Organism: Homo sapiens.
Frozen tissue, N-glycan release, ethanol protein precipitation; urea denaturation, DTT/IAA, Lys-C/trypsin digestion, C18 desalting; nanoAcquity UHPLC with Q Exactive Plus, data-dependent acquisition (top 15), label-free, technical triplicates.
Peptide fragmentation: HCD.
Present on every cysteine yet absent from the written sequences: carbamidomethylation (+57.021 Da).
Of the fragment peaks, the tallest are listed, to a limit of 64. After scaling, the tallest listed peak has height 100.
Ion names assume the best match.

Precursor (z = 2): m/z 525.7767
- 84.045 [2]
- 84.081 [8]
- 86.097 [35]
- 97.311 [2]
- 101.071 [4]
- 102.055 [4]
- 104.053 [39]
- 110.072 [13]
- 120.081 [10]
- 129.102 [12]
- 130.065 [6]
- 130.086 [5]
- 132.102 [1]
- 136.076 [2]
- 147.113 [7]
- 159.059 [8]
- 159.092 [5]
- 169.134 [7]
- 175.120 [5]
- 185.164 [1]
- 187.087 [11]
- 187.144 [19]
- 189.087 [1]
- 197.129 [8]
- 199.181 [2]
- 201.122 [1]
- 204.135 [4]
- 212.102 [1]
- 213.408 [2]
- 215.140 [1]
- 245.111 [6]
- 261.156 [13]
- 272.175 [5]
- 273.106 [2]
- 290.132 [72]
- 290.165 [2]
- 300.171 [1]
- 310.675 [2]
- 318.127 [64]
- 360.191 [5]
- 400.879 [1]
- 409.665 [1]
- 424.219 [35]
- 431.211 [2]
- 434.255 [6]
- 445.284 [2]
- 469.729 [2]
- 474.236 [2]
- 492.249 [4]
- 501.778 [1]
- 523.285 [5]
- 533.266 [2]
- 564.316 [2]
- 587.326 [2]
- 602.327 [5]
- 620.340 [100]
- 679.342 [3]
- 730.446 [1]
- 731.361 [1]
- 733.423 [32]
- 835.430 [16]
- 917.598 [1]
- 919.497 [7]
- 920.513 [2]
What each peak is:
| m/z | ion |
|---|---|
| 147.113 | y1 |
| 204.135 | y2 |
| 261.156 | y3 |
| 424.219 | y4 |
| 523.285 | y5 |
| 620.340 | y6 |
| 310.675 | y6++ |
| 733.423 | y7 |
| 919.497 | y8 |
| 318.127 | b2 |
| 431.211 | b3 |
| 129.102 | y1-H2O |
| 130.086 | y1-NH3 |
| 290.132 | a2 |
| 169.134 | int. PV-CO |
| 197.129 | int. PV |
| 272.175 | int. WI-CO |
| 300.171 | int. WI |
| 360.191 | int. PVY |
| 474.236 | int. PVYGG |
| 84.081 | Imm-K-NH3 |
| 86.097 | Imm-L/I |
| 104.053 | Imm-M |
| 136.076 | Imm-Y |
| 159.092 | Imm-W |
Best match: MWIPVYGGK (confidence 0.99)
Chemical formula: C51H75N11O11S; Theoretical neutral mass: 1049.5368 Da; Mass error: +1.9 ppm